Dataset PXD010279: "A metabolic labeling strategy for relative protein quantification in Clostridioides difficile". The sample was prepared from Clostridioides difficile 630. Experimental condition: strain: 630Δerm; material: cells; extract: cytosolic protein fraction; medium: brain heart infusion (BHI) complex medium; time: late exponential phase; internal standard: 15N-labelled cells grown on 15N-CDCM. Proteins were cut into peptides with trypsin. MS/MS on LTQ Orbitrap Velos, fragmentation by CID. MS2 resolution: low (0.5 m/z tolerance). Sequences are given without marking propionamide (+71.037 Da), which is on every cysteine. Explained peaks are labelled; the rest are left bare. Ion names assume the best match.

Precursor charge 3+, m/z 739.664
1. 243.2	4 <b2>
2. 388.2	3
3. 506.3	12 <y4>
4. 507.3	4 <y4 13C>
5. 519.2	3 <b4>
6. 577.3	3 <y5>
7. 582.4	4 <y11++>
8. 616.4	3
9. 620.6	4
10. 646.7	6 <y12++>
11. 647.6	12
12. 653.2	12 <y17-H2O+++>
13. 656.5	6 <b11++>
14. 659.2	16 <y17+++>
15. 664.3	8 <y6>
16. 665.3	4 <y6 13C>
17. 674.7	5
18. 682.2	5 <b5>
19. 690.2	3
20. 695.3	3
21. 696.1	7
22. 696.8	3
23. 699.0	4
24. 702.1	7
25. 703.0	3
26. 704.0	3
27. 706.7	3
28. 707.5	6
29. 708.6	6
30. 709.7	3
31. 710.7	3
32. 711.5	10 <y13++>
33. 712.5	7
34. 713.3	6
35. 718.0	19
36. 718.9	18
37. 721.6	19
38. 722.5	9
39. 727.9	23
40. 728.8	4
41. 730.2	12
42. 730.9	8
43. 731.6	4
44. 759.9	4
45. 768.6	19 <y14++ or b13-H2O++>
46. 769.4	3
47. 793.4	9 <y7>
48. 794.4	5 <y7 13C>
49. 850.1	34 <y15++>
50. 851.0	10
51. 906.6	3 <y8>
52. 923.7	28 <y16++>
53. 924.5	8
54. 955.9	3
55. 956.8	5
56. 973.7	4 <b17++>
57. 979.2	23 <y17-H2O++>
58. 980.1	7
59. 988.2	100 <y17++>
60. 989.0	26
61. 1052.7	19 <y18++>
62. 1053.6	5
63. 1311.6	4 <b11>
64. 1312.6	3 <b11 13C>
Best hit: IEEM(ox)YNEEGEAIESAPHPR
Estimated confidence: near certain
Close rivals: none
Modifications: oxidation on M4
Molecular formula: C93H141N25O36S
Theoretical neutral mass: 2215.9692 Da
Bond coverage: 14 of 18
Protein: Peptidase, U32 family (CD630_12280, Q18B88)
Taxon: Clostridioides difficile
Stretches of unproven order: G9-A11, P16-H17, P18-R19